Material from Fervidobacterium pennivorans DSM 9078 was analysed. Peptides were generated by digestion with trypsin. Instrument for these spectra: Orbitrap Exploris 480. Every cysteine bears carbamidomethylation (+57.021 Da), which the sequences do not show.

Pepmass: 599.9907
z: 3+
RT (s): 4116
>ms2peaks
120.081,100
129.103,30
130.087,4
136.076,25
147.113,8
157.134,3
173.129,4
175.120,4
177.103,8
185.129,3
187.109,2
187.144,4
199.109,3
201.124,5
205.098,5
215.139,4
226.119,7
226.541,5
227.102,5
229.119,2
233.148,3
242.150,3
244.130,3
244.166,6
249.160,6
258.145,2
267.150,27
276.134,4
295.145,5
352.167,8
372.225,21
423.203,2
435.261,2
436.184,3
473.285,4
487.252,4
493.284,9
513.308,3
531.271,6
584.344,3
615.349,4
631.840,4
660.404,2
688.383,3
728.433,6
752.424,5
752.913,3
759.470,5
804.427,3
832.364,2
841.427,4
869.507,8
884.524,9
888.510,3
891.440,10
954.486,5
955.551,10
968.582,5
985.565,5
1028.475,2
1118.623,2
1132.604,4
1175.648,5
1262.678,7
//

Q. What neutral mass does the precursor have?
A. 1796.950 Da, i.e. (m/z − 1.00728) × 3.

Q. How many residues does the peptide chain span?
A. It has 17 residues.

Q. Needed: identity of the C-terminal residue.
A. K, lysine.

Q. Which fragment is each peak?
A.
mz,ion
147.113,y1
372.225,y3
487.252,y4
244.130,y4(2+)
615.349,y5
728.433,y6
884.524,y8
955.551,y9
1118.623,y10
1175.648,y11
1262.678,y12
631.840,y12(2+)
688.383,y13(2+)
295.145,b2
352.167,b3
423.203,b4
129.103,y1-H2O
130.087,y1-NH3
258.145,y2-NH3
267.150,a2
157.134,AI-CO internal
173.129,IS-CO internal
177.103,FG-CO internal
185.129,AI internal
201.124,IS internal
205.098,FG internal
226.119,PQ internal
242.150,GAI internal
276.134,FGA internal
120.081,Imm-F
136.076,Imm-Y

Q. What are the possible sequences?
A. FFGAISGYAGVIKDPQK, probability 99%

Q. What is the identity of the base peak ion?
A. m/z: 120.081 | Ion: Imm-F | Description: the immonium ion of phenylalanine